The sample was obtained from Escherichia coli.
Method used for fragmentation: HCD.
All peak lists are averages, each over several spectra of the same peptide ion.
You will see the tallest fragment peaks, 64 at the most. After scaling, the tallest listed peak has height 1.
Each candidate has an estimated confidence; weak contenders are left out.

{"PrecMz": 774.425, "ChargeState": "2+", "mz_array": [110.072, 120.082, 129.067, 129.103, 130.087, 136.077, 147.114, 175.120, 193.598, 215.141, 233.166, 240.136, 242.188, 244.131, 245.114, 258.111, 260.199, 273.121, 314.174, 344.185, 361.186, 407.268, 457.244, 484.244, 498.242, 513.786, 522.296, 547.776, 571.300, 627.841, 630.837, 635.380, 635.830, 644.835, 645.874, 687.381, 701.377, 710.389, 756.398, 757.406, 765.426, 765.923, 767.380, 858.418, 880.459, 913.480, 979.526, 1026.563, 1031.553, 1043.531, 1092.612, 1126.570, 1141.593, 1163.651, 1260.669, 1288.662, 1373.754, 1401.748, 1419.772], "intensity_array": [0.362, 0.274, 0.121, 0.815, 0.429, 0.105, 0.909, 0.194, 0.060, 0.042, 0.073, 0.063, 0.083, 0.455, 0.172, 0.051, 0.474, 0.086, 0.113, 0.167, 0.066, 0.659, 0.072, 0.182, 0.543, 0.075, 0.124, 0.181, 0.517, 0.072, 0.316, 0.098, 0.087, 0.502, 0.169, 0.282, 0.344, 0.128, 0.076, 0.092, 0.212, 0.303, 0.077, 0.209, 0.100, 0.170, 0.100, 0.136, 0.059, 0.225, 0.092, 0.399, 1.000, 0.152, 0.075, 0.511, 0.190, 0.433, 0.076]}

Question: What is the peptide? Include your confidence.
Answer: GAEKLREELDFLK, probability 99%

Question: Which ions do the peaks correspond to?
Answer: 120.082 imm(F), 129.067 b2+, 129.103 y1-H2O+, 130.087 y1-NH3+, 147.114 y1+, 242.188 y2-H2O+, 258.111 b3+, 260.199 y2+, 407.268 y3+, 457.244 b8++, 513.786 b9++, 522.296 y4+, 571.300 b10++, 635.380 y5+, 635.830 b11-H2O++, 644.835 b11++, 645.874 y10++, 701.377 b12++, 765.426 parent-H2O++, 765.923 parent-NH3++, 913.480 b8+, 1026.563 b9+, 1031.553 y8-H2O+, 1141.593 b10+, 1260.669 a11+, 1288.662 b11+, 1373.754 a12+, 1401.748 b12+